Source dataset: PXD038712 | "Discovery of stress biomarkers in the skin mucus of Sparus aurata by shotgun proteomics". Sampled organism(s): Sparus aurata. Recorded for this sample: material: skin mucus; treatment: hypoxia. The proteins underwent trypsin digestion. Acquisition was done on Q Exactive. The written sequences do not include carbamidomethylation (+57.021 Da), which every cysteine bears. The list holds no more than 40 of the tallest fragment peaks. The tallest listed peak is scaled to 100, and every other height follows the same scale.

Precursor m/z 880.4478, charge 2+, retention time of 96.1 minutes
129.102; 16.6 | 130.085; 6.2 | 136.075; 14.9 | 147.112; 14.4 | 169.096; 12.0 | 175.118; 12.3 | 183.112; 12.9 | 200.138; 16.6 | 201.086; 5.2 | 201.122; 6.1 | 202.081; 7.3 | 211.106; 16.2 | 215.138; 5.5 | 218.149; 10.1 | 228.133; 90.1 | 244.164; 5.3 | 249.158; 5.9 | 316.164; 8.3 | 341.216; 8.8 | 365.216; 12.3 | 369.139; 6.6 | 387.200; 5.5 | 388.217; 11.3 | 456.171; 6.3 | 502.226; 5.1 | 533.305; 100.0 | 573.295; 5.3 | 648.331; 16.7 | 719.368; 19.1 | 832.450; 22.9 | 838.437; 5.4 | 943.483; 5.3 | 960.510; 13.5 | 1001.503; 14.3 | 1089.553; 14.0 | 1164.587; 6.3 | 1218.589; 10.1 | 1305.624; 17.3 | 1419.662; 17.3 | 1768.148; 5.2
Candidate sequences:
1) LNINSEEQLADPAFAK (0.99)
Modifications: none
Calculated mass: 1758.8788 Da
Precursor error: +1.3 ppm
Share of listed intensity explained: 78%
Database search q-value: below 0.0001
Protein match: Cell division cycle 5-like protein (CDC5L, A0A671VPG4)
Protein positions: 455-470
Species: Sparus aurata
Matched peaks: 147.112 = y1+ +K, 218.149 = y2+ +A, 365.216 = y3+ +F, 533.305 = y5+ +PA, 648.331 = y6+ +D, 719.368 = y7+ +A, 832.450 = y8+ +L, 960.510 = y9+ +Q, 1089.553 = y10+ +E, 1218.589 = y11+ +E, 1305.624 = y12+ +S, 1419.662 = y13+ +N, 228.133 = b2+ +LN, 341.216 = b3+ +I, 129.102 = y1-H2O+, 130.085 = y1-NH3+, 201.122 = y2-NH3+, 943.483 = y9-NH3+, 211.106 = b2-NH3+, 200.138 = a2+, 169.096 = int(PA), 202.081 = int(NS), 316.164 = int(PAF), 387.200 = int(PAFA)